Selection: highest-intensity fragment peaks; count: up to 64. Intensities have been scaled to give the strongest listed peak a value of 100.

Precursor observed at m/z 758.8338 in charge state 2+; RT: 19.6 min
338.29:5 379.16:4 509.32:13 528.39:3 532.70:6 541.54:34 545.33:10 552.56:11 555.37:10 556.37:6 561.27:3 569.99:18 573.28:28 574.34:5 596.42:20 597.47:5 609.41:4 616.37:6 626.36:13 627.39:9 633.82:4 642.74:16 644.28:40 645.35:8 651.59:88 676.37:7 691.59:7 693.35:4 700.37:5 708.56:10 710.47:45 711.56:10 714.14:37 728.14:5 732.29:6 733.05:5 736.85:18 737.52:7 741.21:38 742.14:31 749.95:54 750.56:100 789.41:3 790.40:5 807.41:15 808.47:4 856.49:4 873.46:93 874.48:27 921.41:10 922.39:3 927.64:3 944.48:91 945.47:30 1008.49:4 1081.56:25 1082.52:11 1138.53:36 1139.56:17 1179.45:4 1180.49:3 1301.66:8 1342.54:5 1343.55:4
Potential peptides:
- TNYGHAYNSGNYR	99%
Elemental formula: C65H89N21O22 | Calculated mass: 1515.6491 Da | Cleavages seen: 11 of 12 | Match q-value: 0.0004 | Protein match: C1q domain-containing protein (A0A8W8JDE8) | Protein positions: 74-86 | Protein's organism: Magallana gigas | Neutral mass: 1515.653 Da
Fragment assignments:
338.29 5 y2
379.16 4 b3
509.32 13 y4
528.39 3 ?
532.70 6 ?
541.54 34 y9²⁺
545.33 10 a5
552.56 11 ?
555.37 10 b5-H2O
556.37 6 ?
561.27 3 ?
569.99 18 y10²⁺
573.28 28 b5
574.34 5 b5 isotope
596.42 20 y5
597.47 5 y5 isotope
609.41 4 ?
616.37 6 a6
626.36 13 b6-H2O
627.39 9 ?
633.82 4 ?
642.74 16 ?
644.28 40 b6
645.35 8 b6 isotope
651.59 88 y11²⁺
676.37 7 ?
691.59 7 ?
693.35 4 y6-NH3
700.37 5 ?
708.56 10 y12²⁺
710.47 45 y6
711.56 10 y6 isotope
714.14 37 ?
728.14 5 ?
732.29 6 ?
733.05 5 ?
736.85 18 ?
737.52 7 ?
741.21 38 ?
742.14 31 ?
749.95 54 precursor-H2O²⁺
750.56 100 ?
789.41 3 b7-H2O
790.40 5 b7-NH3
807.41 15 b7
808.47 4 b7 isotope
856.49 4 y7-NH3
873.46 93 y7
874.48 27 y7 isotope
921.41 10 b8
922.39 3 b8 isotope
927.64 3 ?
944.48 91 y8
945.47 30 y8 isotope
1008.49 4 b9
1081.56 25 y9
1082.52 11 y9 isotope
1138.53 36 y10
1139.56 17 y10 isotope
1179.45 4 b11
1180.49 3 b11 isotope
1301.66 8 y11
1342.54 5 b12
1343.55 4 b12 isotope

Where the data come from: Sample from Magallana gigas. Recorded for this sample: material: gill mitochondria. Digestion was done with trypsin. Fragment ions were generated by CID. Fragment tolerance: 0.5 m/z.